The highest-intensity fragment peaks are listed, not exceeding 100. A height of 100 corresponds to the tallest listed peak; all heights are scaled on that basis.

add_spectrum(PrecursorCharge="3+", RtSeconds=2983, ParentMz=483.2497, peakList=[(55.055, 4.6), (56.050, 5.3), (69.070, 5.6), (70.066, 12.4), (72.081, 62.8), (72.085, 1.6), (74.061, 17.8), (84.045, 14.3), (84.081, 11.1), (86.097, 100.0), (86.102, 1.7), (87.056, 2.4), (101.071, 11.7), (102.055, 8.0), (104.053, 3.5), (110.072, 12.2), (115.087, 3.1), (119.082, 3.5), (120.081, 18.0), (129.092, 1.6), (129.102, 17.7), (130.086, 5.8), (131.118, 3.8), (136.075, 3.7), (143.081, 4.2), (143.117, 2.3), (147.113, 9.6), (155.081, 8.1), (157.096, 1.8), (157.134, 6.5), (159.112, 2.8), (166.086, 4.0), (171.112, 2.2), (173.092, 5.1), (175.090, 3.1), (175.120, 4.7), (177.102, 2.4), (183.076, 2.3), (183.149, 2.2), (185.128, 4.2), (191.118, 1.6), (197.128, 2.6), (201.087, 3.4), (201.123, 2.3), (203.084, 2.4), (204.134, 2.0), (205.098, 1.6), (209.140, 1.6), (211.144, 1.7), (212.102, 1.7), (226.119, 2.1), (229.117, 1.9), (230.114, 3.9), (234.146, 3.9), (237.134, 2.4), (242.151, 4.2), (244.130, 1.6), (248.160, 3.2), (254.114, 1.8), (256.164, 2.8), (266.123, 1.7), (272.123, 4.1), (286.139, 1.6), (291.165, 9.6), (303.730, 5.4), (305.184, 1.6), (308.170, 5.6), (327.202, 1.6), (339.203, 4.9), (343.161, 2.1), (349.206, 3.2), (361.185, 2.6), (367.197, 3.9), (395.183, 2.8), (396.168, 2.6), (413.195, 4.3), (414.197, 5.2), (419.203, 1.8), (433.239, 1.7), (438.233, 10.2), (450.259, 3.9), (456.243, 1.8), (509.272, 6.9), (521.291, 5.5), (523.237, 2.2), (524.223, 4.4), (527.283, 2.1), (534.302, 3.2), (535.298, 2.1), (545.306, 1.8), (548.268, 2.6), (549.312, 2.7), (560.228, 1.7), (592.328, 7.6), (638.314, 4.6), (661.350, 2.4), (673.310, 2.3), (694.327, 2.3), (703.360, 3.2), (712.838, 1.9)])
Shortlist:
#1 QFHQIGVEAFGSK (prob. 0.99)
Modifications: none; Explained intensity: 62%; Bond coverage: 7 of 12; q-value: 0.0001; Taxon: Fructobacillus tropaeoli
Peak assignments:
- 86.097: imm(L/I)
- 72.081: imm(V)
- 120.081: imm(F)
- 74.061: y1^2+
- 129.102: y1-18
- 84.045: imm(E-18)
- 110.072: imm(H)
- 101.071: a1
- 84.081: imm(K-17)
- 438.233: y4
- 147.113: y1
- 291.165: y3
- 102.055: imm(E)
- 509.272: y5
- 130.086: y1-17
- 638.314: y6
- 524.223: b4-17
- 413.195: b3
- 242.151: internal-QI
- 234.146: y2
- 395.183: b3-18
- 396.168: b3-17
- 177.102: internal-FG-28
- 143.117: internal-IG-28
- 694.327: b6-17
- 201.123: internal-VE-28
- 523.237: b4-18
- 171.112: internal-IG
- 229.117: internal-VE
- 157.096: internal-GV
- 266.123: internal-HQ
- 205.098: internal-FG
- 286.139: internal-GVE
Probable co-eluting peptide: EAAIAAVTQAATTTK/3 at m/z 482.93, with b2 201.087, y2 248.160, b3 272.123, y3 349.206, y4 450.259, b5 456.243, y5 521.291, b6 527.283, y6 592.328

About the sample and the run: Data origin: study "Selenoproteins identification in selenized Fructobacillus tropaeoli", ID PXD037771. The sample material stems from Fructobacillus tropaeoli. The sample: strain: CRL 2034; material: cell-free extract; medium: MRSf; time: 24 h growth; extract: size-exclusion chromatography selenium peak fraction, trypsin digest. Proteins were subjected to digestion with trypsin. Measured on Q Exactive HF (HCD).